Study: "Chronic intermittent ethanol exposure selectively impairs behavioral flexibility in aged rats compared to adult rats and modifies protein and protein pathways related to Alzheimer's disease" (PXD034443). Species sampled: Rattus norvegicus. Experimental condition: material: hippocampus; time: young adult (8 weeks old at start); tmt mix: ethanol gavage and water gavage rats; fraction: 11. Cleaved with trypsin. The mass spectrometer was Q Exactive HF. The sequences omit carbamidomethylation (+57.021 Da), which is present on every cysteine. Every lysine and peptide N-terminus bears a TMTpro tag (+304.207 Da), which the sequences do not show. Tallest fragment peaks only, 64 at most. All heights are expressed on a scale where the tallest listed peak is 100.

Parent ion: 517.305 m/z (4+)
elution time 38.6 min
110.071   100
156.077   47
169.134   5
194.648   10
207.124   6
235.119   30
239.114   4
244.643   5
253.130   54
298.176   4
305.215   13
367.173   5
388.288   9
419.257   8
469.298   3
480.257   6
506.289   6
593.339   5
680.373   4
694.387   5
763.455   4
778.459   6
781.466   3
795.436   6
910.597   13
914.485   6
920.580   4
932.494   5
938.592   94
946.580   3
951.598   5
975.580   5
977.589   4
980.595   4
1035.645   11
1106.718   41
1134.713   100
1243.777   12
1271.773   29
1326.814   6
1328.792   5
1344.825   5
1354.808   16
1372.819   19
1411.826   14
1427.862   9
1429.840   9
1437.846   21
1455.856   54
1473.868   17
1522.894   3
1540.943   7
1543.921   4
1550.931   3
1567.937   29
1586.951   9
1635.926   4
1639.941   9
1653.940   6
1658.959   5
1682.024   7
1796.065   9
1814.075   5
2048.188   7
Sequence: NSKPVHTTILNPH
Match probability: 99%
Mods: only the fixed ones
Molecular formula: C80[13C]14H154N22[15N]4O25
Intensity explained: 77%
Bond coverage: 12 of 12
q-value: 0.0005
Termini: one end was not made by the enzyme
Order taken from the database: none
Peaks accounted for: H immonium (110.071), b5 (1134.713), b3 (938.592), y2 (253.130), b8-18 (1455.856), y1 (156.077), a5 (1106.718), y2-18 (235.119), b6 (1271.773), b7 (1372.819), b8 (1473.868), b7-18 (1354.808), a3 (910.597), tag ion (305.215), a6 (1243.777), b4 (1035.645), b9 (1586.951), b11-18 (1796.065), b1 (419.257), b10-18 (1682.024), y4 (480.257), y8-18 (914.485), b2 (506.289), y7 (795.436), y8 (932.494), b11 (1814.075), y5 (593.339), a7 (1344.825), y6 (694.387), y3 (367.173), HT internal (239.114), b3-18 (920.580)